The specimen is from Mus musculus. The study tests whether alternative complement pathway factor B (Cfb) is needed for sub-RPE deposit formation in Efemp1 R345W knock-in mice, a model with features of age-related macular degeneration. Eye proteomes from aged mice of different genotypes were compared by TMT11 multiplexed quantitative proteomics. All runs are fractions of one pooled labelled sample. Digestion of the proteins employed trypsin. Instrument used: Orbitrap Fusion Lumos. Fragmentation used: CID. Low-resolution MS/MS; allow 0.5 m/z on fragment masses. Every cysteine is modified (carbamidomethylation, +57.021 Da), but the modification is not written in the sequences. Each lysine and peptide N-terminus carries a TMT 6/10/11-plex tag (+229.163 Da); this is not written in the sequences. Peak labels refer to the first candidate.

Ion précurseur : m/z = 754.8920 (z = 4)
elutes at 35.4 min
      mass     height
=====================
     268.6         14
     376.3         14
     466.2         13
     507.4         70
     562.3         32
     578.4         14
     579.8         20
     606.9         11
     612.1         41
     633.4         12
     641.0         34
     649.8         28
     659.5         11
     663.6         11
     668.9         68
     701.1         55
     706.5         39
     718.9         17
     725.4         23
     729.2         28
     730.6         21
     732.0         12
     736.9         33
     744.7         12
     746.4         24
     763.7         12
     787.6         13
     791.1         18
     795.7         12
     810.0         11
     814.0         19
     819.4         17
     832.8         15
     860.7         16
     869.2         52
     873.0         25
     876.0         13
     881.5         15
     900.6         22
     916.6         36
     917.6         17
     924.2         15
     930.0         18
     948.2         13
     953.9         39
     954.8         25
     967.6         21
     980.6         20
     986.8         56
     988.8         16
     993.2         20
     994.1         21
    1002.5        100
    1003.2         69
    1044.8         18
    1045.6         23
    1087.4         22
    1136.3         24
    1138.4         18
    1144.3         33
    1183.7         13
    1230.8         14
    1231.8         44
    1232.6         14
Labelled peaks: 376.3 = y(1) +K | 562.3 = y(3) +GE | 633.4 = y(4) +A | 746.4 = y(5) +P[Oxidation] | 916.6 = y(7) +P[Oxidation]G | 507.4 = y(8)^2 +P | 1183.7 = y(10) +P[Oxidation]G | 641.0 = y(11)^2 +P | 718.9 = y(13)^2 +VG | 706.5 = y(20)^3 | 1138.4 = y(22)^2 +TG | 900.6 = b(7) | 791.1 = b(14)^2 | 869.2 = b(16)^2 +VG | 612.1 = b(17)^3 +P | 1002.5 = b(19)^2 +P[Oxidation]G | 668.9 = b(19)^3 | 1136.3 = b(22)^2 +PP[Oxidation]G | 819.4 = b(24)^3 +P[Oxidation]A | 980.6 = b(8)-NH3 | 725.4 = b(5)-NH3 or y(21)^3
Peptide candidates:
  GP[Oxidation]RGETGPAGRP[Oxidation]GEVGPP[Oxidation]GPP[Oxidation]GP[Oxidation]AGEK | 35%
  GP[Oxidation]RGETGPAGRP[Oxidation]GEVGPP[Oxidation]GP[Oxidation]P[Oxidation]GPAGEK | 15%
  GPRGETGP[Oxidation]AGRP[Oxidation]GEVGPP[Oxidation]GP[Oxidation]P[Oxidation]GPAGEK | 10%
  GPRGETGP[Oxidation]AGRP[Oxidation]GEVGPP[Oxidation]GPP[Oxidation]GP[Oxidation]AGEK | 10%
  other | 30%
The peaks do not settle the modification site.